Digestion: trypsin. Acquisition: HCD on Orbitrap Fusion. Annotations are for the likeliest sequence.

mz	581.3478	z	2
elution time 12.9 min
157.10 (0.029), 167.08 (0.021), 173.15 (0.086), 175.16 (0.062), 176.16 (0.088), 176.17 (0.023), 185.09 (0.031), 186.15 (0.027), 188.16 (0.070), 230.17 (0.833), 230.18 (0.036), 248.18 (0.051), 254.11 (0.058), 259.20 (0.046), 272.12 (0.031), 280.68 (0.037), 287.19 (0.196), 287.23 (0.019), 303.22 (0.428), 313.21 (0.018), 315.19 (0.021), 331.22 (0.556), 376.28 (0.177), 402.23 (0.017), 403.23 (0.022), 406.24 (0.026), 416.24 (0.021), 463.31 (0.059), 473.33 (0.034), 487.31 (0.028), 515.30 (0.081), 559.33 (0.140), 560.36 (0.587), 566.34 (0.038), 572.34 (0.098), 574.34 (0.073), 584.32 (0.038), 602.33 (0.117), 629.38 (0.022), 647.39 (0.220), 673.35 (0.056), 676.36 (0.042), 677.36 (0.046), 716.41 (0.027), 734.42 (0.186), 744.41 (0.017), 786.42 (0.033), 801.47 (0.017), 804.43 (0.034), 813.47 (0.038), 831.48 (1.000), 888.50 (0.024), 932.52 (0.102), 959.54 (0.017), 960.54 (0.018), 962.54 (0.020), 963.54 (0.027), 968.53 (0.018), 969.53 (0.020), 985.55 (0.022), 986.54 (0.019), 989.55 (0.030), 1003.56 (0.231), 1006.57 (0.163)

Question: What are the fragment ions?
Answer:
157.10	int PS-CO
167.08	int PS-H2O
185.09	int PS
230.17	intact tag
254.11	int PSS-H2O
272.12	int PSS
303.22	a1
315.19	y4-H2O²⁺
331.22	b1
376.28	y1
416.24	y6²⁺
463.31	y2
487.31	a3
515.30	b3
560.36	y3
572.34	prec-H2O²⁺
574.34	a4
584.32	b4-H2O
602.33	b4
629.38	y4-H2O
647.39	y4
716.41	y5-H2O
734.42	y5
786.42	b6
813.47	y6-H2O
831.48	y6

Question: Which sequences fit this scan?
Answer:
* (+229.16)-TPSSPSK(+229.16) [99%]

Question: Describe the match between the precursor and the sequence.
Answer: Taking 581.3476 as the calculated m/z, the error equals +0.3 ppm.

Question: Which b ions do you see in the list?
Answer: b1, b3, b4 and b6.

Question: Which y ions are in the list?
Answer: y1, y2, y3, y4, y5 and y6.

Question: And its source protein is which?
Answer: Transforming, acidic coiled-coil containing protein 2 (Tacc2, A0A0G2K598), residues 2286 to 2292.